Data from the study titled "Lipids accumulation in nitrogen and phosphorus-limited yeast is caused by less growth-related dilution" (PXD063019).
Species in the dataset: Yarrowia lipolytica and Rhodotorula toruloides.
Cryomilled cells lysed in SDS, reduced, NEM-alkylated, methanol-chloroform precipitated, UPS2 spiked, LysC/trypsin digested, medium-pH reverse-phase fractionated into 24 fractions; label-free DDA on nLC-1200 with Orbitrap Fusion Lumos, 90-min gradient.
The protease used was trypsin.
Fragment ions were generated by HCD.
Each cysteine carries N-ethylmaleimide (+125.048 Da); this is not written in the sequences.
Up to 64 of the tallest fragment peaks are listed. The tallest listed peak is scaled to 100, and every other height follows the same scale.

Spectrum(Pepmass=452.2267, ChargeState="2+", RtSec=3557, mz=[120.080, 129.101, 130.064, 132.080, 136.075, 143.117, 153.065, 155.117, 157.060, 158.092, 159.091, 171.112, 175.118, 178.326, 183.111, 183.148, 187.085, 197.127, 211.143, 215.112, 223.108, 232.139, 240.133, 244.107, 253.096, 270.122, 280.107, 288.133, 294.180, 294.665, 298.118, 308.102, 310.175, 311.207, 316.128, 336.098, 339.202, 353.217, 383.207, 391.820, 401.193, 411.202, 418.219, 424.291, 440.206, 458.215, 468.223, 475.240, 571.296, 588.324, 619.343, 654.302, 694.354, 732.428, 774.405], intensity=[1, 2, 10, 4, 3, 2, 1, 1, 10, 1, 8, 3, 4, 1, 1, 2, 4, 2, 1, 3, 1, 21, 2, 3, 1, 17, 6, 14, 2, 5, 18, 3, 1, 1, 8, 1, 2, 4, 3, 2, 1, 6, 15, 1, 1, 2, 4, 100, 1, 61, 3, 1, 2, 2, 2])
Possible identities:
1) EWLGWGR: 0.99
PTMs: none | Formula: C43H58N12O10 | Precursor error: -1.1 ppm | Order not fixed by the main ion series: none
Ions assigned:
int(LG-CO) 143.117
y1-NH3 158.092
immonium W 159.091
int(LG) 171.112
y1 175.118
y2-NH3 215.112
y2 232.139
int(GW) 244.107
a2 288.133
y5(2+) 294.665
b2-H2O 298.118
b2 316.128
y3-NH3 401.193
b3-H2O 411.202
y3 418.219
y4-NH3 458.215
b4-H2O 468.223
y4 475.240
y5-NH3 571.296
y5 588.324
b5-H2O 654.302
y6 774.405